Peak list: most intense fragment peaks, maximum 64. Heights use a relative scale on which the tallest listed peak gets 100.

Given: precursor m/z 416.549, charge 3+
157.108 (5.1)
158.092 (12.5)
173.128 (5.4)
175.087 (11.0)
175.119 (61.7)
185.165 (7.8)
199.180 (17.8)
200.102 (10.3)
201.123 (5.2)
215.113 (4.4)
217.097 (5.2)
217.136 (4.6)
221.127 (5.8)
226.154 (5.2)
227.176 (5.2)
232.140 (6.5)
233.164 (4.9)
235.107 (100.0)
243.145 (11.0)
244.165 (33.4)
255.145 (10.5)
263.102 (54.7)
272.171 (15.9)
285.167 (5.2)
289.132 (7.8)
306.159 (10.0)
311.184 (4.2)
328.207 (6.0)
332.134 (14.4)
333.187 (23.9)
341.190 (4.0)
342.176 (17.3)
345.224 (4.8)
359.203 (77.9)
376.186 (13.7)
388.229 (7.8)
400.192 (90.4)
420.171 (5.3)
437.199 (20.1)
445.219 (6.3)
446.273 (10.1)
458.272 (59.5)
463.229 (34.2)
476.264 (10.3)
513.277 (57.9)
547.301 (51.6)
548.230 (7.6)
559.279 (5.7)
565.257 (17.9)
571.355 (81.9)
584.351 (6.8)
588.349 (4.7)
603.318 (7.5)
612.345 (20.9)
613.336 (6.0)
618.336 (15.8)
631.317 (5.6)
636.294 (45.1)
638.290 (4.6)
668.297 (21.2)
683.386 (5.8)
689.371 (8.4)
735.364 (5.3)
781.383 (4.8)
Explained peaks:
175.119: y1
306.159: y2
437.199: y3
565.257: y4
636.294: y5
735.364: y6
285.167: b2
400.192: b3
513.277: b4
612.345: b5
683.386: b6
157.108: y1-H2O
158.092: y1-NH3
289.132: y2-NH3
420.171: y3-NH3
548.230: y4-NH3
333.187: b6-H2O 2+
463.229: b8-NH3 2+
584.351: a5
Peptide call: RQDIVAQMMR (confidence 99%)
Modifications: none; Monoisotopic mass: 1246.6274 Da; Explained intensity: 36%; Bond coverage: 8 of 9; Taxon: Ruegeria pomeroyi; Observed mass: 1246.625 Da

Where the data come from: Species in the dataset: Alteromonas macleodii and Ruegeria pomeroyi DSS-3. Two copiotrophic marine bacteria, Ruegeria pomeroyi DSS-3 and Alteromonas macleodii MIT1002, were grown in batch culture on glucose, acetate, or both at equal carbon equivalents. Growth, uptake, respiration and gene and protein expression were followed through the growth cycle to understand determinants of bacterial growth and carbon use efficiency. Proteomes of biological triplicates were measured by label-free LC-MS/MS. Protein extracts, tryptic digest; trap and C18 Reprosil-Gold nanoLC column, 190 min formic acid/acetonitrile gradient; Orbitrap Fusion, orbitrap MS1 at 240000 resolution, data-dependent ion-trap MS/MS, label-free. Digestion enzyme: trypsin. Note that the instrument was Orbitrap Fusion.